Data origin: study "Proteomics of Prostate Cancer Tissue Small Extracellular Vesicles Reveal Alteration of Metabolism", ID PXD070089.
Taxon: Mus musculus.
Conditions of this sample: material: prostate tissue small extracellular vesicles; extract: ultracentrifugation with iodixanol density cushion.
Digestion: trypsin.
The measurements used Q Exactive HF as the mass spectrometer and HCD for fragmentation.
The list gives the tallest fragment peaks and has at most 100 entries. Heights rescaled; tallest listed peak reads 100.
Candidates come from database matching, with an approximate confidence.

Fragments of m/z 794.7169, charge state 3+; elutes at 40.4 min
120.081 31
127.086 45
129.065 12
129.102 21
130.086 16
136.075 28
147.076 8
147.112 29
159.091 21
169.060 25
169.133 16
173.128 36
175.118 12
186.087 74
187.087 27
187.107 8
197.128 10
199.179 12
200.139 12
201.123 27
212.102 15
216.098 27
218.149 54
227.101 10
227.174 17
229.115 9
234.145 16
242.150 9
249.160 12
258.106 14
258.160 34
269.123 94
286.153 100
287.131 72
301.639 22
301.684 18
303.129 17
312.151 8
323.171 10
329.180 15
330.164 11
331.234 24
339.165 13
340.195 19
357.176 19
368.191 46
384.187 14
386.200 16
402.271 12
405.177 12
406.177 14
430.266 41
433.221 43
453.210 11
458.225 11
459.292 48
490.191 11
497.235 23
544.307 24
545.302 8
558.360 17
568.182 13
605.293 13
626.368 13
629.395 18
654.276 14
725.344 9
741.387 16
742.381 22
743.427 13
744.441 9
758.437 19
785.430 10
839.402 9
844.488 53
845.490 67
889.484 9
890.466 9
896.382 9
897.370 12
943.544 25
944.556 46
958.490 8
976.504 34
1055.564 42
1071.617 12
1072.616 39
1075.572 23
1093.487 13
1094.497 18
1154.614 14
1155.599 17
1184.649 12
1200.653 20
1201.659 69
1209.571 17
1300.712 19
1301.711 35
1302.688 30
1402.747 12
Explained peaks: 147.11 y1, 234.15 y2, 430.27 y4, 544.31 y5, 758.44 y7, 889.48 y8, 976.50 y9, 1075.57 y10, 216.10 b2, 303.13 b3, 129.10 y1-H2O, 130.09 y1-NH3, 958.49 y9-H2O, 384.19 b4-H2O
Assignment: QSSVSC[Carbamidomethyl]DQSSQLVSMTLNPVSK
Confidence: 0.90
Molecular formula: C96H164N28O38S2
Theoretical neutral mass: 2381.1203 Da
Bonds covered: 10 of 21
From protein: Polymeric immunoglobulin receptor (Pigr, O70570)
Residues: 517-538
Residues whose order the peaks leave open: Q1-S2, V4-L12, T16-L17, P19-V20
Looks chimeric with: GQTVEQVTNAVGALAK (2+), giving 186.09 b2, 218.15 y2, 331.23 y3, 386.20 b4, 402.27 y4, 459.29 y5, 558.36 y6, 629.40 y7, 844.49 y9, 1071.62 y11, 1200.65 y12